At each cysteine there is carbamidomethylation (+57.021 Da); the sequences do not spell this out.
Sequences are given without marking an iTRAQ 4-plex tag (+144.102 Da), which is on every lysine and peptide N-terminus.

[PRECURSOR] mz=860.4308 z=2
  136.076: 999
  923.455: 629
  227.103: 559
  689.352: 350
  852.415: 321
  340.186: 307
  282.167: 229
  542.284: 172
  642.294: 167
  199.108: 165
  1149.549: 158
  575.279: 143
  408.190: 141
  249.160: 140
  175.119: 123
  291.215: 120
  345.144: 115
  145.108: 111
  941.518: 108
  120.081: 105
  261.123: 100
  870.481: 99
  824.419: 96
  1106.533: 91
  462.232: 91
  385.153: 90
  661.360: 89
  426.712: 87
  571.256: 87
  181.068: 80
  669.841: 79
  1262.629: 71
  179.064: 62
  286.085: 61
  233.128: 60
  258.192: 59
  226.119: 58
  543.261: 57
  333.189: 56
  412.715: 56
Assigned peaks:
mz,ion
120.081,F immonium
136.076,Y immonium
145.108,whole tag
199.108,internal PE-CO
227.103,internal PE
233.128,internal PY-CO
261.123,internal PY
282.167,b1
340.186,internal PEL
345.144,y2
408.190,internal PYF
462.232,b6(2+)
542.284,b3
571.256,internal PYFY
575.279,b8(2+)
642.294,internal PYFYA
661.360,a4
689.352,b4
824.419,a5
852.415,b5
923.455,b6
1149.549,b8
1262.629,b9
Best hit: HPYFYAPELLYY [almost certain, 99%]
Modified residues: only the fixed ones
Formula: C85[13C]3H114N15[15N]O20
Calculated mass: 1718.8466 Da
Error: +0.2 ppm
Matched intensity: 79%
Bond coverage: 8 of 11
Residues the ladder does not order: P2-Y3, P7-E8

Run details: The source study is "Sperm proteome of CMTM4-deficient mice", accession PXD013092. The specimen is from Mus musculus. The digesting enzyme was trypsin. The data come from Q Exactive.